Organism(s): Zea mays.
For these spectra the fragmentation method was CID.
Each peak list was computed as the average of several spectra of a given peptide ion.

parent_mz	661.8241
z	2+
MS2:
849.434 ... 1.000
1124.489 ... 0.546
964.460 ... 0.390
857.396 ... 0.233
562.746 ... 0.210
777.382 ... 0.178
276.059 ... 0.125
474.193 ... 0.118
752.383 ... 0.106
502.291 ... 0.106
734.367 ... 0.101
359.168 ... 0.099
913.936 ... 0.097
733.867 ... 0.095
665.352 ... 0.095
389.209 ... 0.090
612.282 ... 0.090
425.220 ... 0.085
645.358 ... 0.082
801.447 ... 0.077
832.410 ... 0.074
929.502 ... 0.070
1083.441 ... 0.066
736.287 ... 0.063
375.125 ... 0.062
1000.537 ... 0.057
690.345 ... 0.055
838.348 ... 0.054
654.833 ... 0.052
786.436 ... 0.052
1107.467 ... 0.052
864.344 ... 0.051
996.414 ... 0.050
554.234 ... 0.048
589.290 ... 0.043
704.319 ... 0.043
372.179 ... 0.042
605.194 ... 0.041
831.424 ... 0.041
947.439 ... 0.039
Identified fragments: 389.209: y3+; 502.291: y4+; 665.352: y5+; 752.383: y6+; 849.434: y7+; 425.220: y7++; 964.460: y8+; 1124.489: y9+; 562.746: y9++; 612.282: y10++; 359.168: b3+; 474.193: b4+; 372.179: y3-NH3+; 734.367: y6-H2O+; 831.424: y7-H2O+; 832.410: y7-NH3+; 947.439: y8-NH3+; 1107.467: y9-NH3+; 554.234: y9-NH3++; 276.059: internal C[+57.0215]D; 375.125: internal VC[+57.0215]D; 589.290: internal PSYLQ
ID: VVC[+57.0215]DPSYLQNK
Confidence: firm, 99%
PTMs: carbamidomethylation on C3; Theoretical neutral mass: 1321.6336 Da; Bonds covered: 8 of 10